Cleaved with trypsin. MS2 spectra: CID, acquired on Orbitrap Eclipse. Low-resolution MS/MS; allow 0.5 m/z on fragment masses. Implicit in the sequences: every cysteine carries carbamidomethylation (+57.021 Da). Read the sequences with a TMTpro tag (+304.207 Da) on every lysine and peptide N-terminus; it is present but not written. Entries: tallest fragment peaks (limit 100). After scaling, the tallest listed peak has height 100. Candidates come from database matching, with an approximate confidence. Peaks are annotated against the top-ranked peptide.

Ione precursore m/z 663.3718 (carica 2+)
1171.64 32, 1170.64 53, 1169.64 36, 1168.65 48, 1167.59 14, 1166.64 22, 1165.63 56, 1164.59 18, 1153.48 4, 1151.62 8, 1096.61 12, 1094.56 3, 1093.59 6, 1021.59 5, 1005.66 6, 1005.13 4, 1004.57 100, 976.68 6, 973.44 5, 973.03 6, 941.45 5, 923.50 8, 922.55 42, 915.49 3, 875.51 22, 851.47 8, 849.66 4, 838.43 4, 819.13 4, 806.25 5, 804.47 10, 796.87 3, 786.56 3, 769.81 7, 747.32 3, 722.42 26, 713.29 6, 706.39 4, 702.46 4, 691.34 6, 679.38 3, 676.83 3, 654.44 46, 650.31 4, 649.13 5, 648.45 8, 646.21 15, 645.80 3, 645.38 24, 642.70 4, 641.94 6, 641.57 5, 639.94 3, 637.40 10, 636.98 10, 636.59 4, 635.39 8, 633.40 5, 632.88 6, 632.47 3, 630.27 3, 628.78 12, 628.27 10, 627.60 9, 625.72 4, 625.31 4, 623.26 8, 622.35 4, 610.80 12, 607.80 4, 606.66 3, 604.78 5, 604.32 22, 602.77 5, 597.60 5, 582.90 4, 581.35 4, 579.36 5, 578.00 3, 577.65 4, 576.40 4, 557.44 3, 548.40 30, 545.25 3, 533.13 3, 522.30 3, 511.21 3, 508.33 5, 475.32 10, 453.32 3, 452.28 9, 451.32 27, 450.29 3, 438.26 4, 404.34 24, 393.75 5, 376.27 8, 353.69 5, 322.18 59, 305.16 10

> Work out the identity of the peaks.
305.16 is y2-NH3 | 322.18 is y2 | 376.27 is a1 | 404.34 is b1 | 451.32 is y3 | 452.28 is y3 iso1 | 475.32 is b2 | 522.30 is y4 | 576.40 is a3 | 604.32 is b3 | 635.39 is y5 | 654.44 is precursor-H2O^2 | 691.34 is b4 | 722.42 is y6 | 786.56 is b5-H2O | 804.47 is b5 | 851.47 is y7 | 875.51 is b6 | 922.55 is y8 | 923.50 is y8 iso1 | 1004.57 is b7 | 1151.62 is b8

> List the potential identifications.
VAESLAEFR
Certainty: 99%
Could also be: none found